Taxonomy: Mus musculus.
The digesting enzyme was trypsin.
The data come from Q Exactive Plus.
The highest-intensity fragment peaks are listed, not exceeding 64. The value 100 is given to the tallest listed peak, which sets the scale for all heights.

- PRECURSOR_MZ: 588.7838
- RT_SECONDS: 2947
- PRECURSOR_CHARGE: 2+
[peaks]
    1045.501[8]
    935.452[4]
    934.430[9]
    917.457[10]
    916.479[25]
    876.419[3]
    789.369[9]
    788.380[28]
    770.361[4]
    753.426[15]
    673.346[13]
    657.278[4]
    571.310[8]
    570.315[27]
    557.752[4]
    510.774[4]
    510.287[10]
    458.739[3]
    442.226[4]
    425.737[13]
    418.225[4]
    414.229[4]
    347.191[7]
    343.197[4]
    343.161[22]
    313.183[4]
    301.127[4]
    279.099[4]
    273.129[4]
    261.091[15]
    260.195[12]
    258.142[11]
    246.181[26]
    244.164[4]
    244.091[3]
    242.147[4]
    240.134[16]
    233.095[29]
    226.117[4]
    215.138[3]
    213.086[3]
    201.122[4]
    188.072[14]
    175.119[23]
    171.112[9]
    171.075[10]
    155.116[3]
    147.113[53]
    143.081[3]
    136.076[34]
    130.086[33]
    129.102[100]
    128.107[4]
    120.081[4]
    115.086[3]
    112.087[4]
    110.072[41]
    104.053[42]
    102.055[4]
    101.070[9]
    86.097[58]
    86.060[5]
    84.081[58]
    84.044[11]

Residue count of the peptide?
Length: 9 residues.

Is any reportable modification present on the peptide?
No.

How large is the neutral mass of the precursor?
1175.553 Da, found by subtracting 1.00728 from the m/z and multiplying the difference by 2.

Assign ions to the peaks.
mz,ion
147.113,y1
260.195,y2
510.287,y4
673.346,y5
788.380,y6
916.479,y7
458.739,y7++
1045.501,y8
261.091,b2
129.102,y1-H2O
130.086,y1-NH3
770.361,y6-H2O
244.091,b4-NH3++
233.095,a2
84.044,imm(E-H2O)
84.081,imm(K-NH3)
86.097,imm(L/I)
102.055,imm(E)
104.053,imm(M)
136.076,imm(Y)

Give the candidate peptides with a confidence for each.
{"MEKDYSYLK": "high"}

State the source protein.
Cytospin-B (Specc1, Q5SXY1), residues 622 to 630.

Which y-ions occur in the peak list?
y1, y2, y4, y5, y6, y7 and y8.

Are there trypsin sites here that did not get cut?
It contains 1, located after K3.

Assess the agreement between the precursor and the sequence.
The calculated m/z equals 588.7839; accordingly, the error equals -0.2 ppm.